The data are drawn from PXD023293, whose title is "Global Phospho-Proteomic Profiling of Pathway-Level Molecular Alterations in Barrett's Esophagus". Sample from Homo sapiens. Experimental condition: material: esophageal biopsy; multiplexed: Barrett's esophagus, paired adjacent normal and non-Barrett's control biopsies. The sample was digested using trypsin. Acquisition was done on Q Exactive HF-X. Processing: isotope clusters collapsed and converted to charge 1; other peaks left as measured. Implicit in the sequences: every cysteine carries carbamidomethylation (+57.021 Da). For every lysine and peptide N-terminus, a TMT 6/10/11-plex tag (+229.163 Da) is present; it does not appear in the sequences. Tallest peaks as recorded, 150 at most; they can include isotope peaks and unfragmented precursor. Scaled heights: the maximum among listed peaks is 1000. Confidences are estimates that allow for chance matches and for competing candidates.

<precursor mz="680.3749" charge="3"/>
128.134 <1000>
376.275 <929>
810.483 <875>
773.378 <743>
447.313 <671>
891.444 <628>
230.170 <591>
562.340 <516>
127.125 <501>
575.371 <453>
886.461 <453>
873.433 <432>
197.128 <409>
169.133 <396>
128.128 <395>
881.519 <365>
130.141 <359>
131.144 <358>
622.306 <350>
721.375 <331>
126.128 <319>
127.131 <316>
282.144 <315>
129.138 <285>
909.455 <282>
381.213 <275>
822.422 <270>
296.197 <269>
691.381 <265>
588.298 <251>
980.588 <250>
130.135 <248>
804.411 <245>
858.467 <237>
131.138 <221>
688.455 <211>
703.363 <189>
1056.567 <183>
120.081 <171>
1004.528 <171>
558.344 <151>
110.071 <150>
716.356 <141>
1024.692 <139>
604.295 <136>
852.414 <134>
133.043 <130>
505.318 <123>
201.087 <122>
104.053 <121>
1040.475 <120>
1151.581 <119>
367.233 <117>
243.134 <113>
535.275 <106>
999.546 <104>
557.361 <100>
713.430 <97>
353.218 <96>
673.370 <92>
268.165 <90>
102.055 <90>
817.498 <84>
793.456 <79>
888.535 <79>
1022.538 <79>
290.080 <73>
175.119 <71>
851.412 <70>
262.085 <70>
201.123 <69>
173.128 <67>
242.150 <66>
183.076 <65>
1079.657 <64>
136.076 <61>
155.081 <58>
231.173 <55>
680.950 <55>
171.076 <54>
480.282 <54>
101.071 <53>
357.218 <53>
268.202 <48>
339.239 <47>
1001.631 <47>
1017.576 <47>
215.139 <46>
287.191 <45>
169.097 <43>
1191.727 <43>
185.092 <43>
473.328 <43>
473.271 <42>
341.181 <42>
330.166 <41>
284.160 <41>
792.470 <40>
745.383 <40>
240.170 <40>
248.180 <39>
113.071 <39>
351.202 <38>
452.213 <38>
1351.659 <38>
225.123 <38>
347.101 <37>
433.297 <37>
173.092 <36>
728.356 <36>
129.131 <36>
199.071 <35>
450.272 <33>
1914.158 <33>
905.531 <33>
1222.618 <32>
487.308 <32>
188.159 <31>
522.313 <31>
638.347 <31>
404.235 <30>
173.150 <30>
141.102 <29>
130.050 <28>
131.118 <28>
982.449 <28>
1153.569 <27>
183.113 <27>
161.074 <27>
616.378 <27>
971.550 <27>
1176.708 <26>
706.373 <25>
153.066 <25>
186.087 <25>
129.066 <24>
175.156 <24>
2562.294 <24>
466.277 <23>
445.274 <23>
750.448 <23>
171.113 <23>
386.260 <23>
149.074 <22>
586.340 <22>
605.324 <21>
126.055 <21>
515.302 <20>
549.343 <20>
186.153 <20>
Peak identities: y1 +K 376.275, y2 +A 447.313, y3 +Q 575.371, y4 +L 688.455, y5 +E 817.498, y6 +A 888.535, y7 +E 1017.576, b2 +SS 404.235, b3 +M 535.275, b4 +S 622.306, b5 +V 721.375, b6 +T 822.422, b7 +S 909.455, b8 +L 1022.538, b9 +E 1151.581, b10 +A 1222.618, b11 +E 1351.659, y3-H2O 557.361, y3-NH3 558.344, b4-H2O 604.295, b5-H2O 703.363, b6-H2O 804.411, b7-H2O 891.444, b8-H2O 1004.528, SLE internal 330.166, imm(Q) 101.071, imm(E) 102.055, imm(M) 104.053, intact tag 230.170, reporter 126.128, reporter 127.125, reporter 127.131, reporter 128.128, reporter 128.134, reporter 129.131, reporter 129.138, reporter 130.135, reporter 130.141, reporter 131.138, reporter 131.144, intact tag M+1 231.173
Suggested sequence: SSMSVTSLEAELQAK
Confidence in the match: firm, 99%
Molecular formula: C81[13C]8H153N19[15N]2O30S | Monoisotopic mass: 2038.1022 Da | Error: +0.3 ppm | Matched intensity: 49% | Backbone bonds with an ion: 13 of 14 | Measured neutral mass: 2038.103 Da | Order not shown by the fragments: S1-S2